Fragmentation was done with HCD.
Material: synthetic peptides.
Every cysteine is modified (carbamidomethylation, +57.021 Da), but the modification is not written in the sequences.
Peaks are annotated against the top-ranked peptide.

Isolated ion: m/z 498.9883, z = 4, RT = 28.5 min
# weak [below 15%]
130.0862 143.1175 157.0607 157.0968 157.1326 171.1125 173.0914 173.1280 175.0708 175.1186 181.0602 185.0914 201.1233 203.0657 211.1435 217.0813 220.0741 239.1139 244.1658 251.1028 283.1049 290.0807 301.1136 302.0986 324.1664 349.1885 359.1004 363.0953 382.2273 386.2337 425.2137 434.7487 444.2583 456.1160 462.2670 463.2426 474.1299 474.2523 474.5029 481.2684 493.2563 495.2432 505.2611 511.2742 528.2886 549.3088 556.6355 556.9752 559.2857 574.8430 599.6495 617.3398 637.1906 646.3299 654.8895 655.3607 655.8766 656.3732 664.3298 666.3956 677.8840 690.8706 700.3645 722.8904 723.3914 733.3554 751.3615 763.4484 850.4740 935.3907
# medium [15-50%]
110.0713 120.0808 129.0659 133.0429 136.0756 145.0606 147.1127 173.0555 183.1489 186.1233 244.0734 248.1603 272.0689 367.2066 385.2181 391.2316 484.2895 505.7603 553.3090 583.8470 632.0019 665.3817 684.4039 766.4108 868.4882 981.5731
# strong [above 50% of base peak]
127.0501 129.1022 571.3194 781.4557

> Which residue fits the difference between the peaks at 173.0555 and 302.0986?
Observed 129.0431, residue mass 129.0426, matched to glutamate (E).

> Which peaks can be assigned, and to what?
y1 +K = 147.1127, y2 +T = 248.1603, y3 +H = 385.2181, y4 +V = 484.2895, y5 +S = 571.3194, y6 +L = 684.4039, y7 +P = 781.4557, y7^2 = 391.2316, y8 +S = 868.4882, y8^2 = 434.7487, y9 +I = 981.5731, y11^2 +GK = 583.8470, y12^2 +Y = 665.3817, y13^2 +D = 722.8904, y14^2 +S = 766.4108, y14^3 = 511.2742, b2 +GD = 173.0555, b3 +E = 302.0986, y1-18 = 129.1022, y1-17 = 130.0862, y3-18 = 367.2066, y5-18 = 553.3090, y6-18 = 666.3956, y7-18 = 763.4484, y7-18^2 = 382.2273, y8-18 = 850.4740, y11-18^2 = 574.8430, y12-18^2 = 656.3732, a2 = 145.0606, int. SP-28 = 157.0968, int. IS-28 = 173.1280, int. SD-28 = 175.0708, int. PL-28 = 183.1489, int. SP = 185.0914, int. GK = 186.1233, int. IS = 201.1233, int. SD = 203.0657, int. PL = 211.1435, int. HT = 239.1139, int. EC-18 = 272.0689, int. EC = 290.0807, int. SVH = 324.1664, int. YGK = 349.1885, int. CSD = 363.0953, int. SVHT = 425.2137, int. YGKI = 462.2670, immonium H = 110.0713, immonium C(cam) = 133.0429, immonium Y = 136.0756, y13^2+i = 723.3914

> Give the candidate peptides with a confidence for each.
#1 GDECSDYGKISPLSVHTK 99%

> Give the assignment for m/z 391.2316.
mz=391.2316; ion=y7^2; description=the last 7 residues (PLSVHTK), charge 2+

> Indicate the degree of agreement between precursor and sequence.
The calculated m/z is 498.9887, so the error is -0.9 ppm.

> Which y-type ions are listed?
y1, y2, y3, y4, y5, y6, y7, y8, y9, y11, y12, y13 and y14.

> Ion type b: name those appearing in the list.
b2 and b3.